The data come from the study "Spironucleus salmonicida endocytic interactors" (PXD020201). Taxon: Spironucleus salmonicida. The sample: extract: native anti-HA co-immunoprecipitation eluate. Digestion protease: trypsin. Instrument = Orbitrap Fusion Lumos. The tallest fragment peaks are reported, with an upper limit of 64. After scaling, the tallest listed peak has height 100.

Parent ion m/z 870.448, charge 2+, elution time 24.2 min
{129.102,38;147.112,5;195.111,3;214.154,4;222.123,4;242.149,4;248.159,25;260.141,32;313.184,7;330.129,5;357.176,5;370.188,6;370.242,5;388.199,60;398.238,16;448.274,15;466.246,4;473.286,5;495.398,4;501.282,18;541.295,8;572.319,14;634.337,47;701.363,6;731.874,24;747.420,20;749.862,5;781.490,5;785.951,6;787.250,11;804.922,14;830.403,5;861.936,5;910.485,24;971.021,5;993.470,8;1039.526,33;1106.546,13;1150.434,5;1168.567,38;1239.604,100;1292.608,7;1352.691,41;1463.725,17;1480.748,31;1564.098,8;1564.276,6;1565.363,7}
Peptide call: MKQIAEEYLGETVTK
Certainty: confident
Other candidates: none close
PTMs: none
Molecular formula: C76H126N18O26S
Cleavages seen: 12 of 14
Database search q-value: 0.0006
Neutral mass: 1738.881 Da
Order taken from the database: G10-E11, T12-V13
Assigned peaks: y1-H2O (129.102) | y1 (147.112) | int QI-CO (214.154) | int QI (242.149) | y2 (248.159) | b2 (260.141) | int QIA (313.184) | int AEE (330.129) | b3-H2O (370.188) | int KQI (370.242) | b3 (388.199) | y4 (448.274) | a4 (473.286) | b4 (501.282) | b5 (572.319) | y6 (634.337) | b6 (701.363) | y13-H2O 2+ (731.874) | y7 (747.420) | y14 2+ (804.922) | b7 (830.403) | precursor-NH3 2+ (861.936) | y8 (910.485) | b8 (993.470) | y9 (1039.526) | b9 (1106.546) | y10 (1168.567) | y11 (1239.604) | b11 (1292.608) | y12 (1352.691) | y13-NH3 (1463.725) | y13 (1480.748)